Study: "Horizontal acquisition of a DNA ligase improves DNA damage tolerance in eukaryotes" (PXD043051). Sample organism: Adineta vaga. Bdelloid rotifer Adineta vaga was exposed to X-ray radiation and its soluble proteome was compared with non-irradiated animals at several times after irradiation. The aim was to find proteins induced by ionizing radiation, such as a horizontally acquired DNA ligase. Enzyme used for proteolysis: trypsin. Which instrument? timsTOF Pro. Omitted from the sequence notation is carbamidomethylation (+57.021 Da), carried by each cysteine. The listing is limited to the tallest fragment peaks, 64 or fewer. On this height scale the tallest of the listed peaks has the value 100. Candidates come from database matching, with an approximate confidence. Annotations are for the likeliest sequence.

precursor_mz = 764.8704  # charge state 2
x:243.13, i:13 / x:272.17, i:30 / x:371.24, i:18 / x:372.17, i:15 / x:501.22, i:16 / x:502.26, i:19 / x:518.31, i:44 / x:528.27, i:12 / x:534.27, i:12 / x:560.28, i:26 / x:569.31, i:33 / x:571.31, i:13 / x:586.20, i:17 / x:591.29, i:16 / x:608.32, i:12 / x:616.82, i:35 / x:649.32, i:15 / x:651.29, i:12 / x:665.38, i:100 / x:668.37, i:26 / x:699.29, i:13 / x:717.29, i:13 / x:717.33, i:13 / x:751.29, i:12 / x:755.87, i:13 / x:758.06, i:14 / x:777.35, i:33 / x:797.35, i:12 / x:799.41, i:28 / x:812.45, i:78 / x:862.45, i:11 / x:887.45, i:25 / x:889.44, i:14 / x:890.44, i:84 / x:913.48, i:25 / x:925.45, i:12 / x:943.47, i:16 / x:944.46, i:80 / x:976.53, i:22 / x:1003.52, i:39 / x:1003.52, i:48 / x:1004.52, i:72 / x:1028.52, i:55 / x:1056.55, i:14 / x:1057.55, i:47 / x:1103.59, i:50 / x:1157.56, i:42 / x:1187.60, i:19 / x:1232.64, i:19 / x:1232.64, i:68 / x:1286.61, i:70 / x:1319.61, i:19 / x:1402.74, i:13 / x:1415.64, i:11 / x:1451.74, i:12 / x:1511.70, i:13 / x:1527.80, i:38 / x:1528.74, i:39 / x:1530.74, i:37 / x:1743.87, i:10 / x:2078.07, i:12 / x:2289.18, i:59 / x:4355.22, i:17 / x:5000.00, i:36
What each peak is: 243.13 b2 | 272.17 y2 | 371.24 y3 | 372.17 b3 | 501.22 b4 | 518.31 y4 | 665.38 y5 | 717.29 b6 | 755.87 parent-H2O++ | 812.45 y6 | 913.48 y7 | 1028.52 y8 | 1157.56 y9 | 1286.61 y10 | 1415.64 y11 | 1528.74 parent
ID: LEEEDTFFFVPR (confidence 99%)
Modified residues: none
Mass error: +1.1 ppm
Explained intensity: 31%
Bond coverage: 10 of 11
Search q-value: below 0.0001
Precursor neutral mass: 1527.726 Da